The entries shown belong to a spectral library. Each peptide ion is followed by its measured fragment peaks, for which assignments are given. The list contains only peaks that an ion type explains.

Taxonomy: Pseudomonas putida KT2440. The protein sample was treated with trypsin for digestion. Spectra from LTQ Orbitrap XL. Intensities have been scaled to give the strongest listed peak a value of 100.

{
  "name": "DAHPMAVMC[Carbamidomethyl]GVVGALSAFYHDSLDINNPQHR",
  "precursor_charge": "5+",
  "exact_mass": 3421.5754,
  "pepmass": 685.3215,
  "Mz": [1169.4835,1078.0231,1070.4204,957.4474,913.9293,878.4177,853.3712,804.8685,765.3693,722.3275,719.0164,651.3332,623.2589,537.2858,324.1300,317.1293],
  "h": [29.4,35.8,75.7,64.2,14.3,39.5,34.4,12.5,24.4,100.0,24.3,12.8,34.1,58.5,6.6,12.3],
  "assignment": ["b11","y19++","b10","y16++","y15++","y14++","b8","y13++","y6","b7","y19+++","y5","b6","y4","b3","internal-C[Carbamidomethyl]GV"]
}
Assignment confidence: strong